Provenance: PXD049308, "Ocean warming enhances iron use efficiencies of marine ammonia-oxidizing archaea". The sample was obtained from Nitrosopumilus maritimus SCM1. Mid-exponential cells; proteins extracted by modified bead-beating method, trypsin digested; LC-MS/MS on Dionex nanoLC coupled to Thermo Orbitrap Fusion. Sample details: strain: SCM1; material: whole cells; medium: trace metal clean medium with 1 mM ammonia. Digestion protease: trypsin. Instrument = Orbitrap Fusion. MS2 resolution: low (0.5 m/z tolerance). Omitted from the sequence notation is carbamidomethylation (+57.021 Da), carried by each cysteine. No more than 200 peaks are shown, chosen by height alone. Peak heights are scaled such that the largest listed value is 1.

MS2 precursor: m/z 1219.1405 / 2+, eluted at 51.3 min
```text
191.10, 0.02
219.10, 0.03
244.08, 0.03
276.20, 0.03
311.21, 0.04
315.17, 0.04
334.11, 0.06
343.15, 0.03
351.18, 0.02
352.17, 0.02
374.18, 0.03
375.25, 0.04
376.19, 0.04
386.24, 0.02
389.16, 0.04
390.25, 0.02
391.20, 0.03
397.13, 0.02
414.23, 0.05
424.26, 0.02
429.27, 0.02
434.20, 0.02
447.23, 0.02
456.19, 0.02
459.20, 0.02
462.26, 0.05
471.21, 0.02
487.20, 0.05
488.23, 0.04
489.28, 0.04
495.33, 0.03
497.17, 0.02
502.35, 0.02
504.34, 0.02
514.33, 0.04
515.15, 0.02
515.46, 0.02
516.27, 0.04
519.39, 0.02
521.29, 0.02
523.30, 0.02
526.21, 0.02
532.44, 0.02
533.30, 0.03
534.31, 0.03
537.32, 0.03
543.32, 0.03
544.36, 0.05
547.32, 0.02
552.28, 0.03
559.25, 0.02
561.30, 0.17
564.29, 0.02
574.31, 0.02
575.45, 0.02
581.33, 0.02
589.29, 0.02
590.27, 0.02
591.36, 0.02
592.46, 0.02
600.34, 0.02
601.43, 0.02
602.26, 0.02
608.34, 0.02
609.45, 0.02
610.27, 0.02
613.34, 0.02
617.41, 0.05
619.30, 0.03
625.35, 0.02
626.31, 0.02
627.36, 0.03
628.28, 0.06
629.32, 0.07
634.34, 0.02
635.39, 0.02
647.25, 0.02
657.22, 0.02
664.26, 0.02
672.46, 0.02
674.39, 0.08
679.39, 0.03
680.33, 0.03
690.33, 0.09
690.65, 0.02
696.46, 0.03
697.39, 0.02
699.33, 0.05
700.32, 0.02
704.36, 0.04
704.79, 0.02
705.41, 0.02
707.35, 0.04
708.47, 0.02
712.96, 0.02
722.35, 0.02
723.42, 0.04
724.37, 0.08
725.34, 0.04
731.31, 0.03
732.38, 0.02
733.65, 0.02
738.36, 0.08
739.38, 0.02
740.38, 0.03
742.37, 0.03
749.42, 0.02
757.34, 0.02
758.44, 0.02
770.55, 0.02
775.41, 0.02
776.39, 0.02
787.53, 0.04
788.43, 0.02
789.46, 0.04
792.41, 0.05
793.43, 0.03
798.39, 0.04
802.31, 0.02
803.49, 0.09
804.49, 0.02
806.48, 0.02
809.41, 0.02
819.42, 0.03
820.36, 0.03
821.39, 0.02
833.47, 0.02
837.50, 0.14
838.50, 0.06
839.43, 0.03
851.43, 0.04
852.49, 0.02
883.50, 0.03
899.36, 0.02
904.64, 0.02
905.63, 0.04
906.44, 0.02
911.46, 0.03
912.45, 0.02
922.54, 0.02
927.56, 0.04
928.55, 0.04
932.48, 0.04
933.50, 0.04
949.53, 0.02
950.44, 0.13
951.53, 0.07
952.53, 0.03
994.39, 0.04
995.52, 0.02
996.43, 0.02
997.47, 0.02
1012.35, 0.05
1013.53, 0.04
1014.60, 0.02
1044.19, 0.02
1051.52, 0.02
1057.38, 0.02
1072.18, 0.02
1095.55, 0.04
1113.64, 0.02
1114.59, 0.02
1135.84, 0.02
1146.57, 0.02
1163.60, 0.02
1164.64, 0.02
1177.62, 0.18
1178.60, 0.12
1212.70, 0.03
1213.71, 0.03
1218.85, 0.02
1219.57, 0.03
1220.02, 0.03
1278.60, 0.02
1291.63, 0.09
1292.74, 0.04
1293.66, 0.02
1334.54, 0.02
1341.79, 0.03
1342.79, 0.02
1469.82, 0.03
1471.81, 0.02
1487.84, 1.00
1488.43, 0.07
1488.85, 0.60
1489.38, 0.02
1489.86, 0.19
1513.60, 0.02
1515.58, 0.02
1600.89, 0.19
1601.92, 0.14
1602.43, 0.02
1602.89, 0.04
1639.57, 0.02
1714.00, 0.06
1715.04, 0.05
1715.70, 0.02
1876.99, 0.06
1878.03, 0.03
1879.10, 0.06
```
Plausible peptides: {"FADQVYLLPVNPQYVESVVEK": "99%"}
Modifications: none
Molecular formula: C114H173N25O34
Calculated monoisotopic mass: 2436.2577 Da
Precursor error: +3.6 ppm
Intensity explained: 38%
Source protein: Carbamoyl phosphate synthase arginine-specific large chain (Nmar_1085, A9A4K3)
Taxon: Nitrosopumilus maritimus
Order not fixed by the main ion series: F1-A2, V5-Y6, P9-V10, P12-Q13, E16-V18, E20-K21
Ion assignments: 219.10 = b2 | 276.20 = y2 | 334.11 = b3 | 375.25 = y3 | 462.26 = b4 | 533.30 = a5 | 561.30 = b5 or y5 | 672.46 = y6-18 | 690.33 = y6 | 707.35 = b6-17 | 708.47 = b6-17 iso1 | 724.37 = b6 | 725.34 = b6 iso1 | 789.46 = y7 | 819.42 = b7-18 | 820.36 = b7-17 | 821.39 = b7-17 iso1 | 837.50 = b7 | 838.50 = b7 iso1 | 932.48 = b8-18 | 950.44 = b8 | 951.53 = b8 iso1 | 952.53 = y8 | 1146.57 = b10 | 1177.62 = y10 | 1178.60 = y10 iso1 | 1291.63 = y11 | 1292.74 = y11 iso1 | 1469.82 = y13-18 | 1487.84 = y13 | 1600.89 = y14 | 1601.92 = y14 iso1 | 1714.00 = y15 | 1715.04 = y15 iso1